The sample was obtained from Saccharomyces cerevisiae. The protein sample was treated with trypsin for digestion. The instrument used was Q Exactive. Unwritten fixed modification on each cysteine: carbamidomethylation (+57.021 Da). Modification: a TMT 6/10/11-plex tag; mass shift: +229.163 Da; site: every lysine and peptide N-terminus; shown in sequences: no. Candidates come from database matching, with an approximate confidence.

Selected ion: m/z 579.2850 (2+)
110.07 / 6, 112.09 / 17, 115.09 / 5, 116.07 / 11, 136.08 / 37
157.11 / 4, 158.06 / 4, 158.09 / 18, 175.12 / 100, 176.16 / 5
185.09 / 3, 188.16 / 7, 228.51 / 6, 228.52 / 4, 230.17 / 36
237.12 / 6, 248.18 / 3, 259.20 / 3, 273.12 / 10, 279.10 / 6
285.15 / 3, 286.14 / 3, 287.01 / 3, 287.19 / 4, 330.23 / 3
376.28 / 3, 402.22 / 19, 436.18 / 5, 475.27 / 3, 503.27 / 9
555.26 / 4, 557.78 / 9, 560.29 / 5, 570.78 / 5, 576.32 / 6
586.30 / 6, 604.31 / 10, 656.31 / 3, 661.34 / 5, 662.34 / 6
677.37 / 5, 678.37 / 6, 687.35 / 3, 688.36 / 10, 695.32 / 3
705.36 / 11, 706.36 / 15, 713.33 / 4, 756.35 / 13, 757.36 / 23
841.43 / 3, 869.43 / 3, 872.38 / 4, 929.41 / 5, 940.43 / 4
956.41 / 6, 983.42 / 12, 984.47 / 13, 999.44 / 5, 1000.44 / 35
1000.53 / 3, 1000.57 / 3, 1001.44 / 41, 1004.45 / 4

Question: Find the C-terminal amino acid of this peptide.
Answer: It is arginine (R).

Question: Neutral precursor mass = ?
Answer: Computed: 1156.555 Da. Method: (m/z − 1.00728) × 2.

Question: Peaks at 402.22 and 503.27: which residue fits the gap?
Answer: With a residue mass of 101.05, threonine (T) matches the gap of 101.05.

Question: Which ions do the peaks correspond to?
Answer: {"y1 +R": 175.12, "y6": 756.35, "b1 +G": 287.19, "b2 +D": 402.22, "b3 +T": 503.27, "b4 +T": 604.31, "b5 +T": 705.36, "y1-H2O": 157.11, "y1-NH3": 158.09, "y2-NH3": 273.12, "y3-NH3": 436.18, "b4-H2O": 586.30, "b5-H2O": 687.35, "a1": 259.20, "a3": 475.27, "a4": 576.32, "a5": 677.37, "int. YD": 279.10, "R-NH3 immonium": 112.09, "Y immonium": 136.08, "cleaved tag": 230.17}

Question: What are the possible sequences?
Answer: {"GDTTTYDR": "firm"}

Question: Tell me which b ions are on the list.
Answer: b1, b2, b3, b4 and b5.

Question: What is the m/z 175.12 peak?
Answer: The peak at m/z 175.12 is the ion y1, which here means the last residue (R), charge 1+.

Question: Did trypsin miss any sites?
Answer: None were missed.

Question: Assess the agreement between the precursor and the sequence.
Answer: The mass error is -0.8 ppm, as the calculated m/z is 579.2854.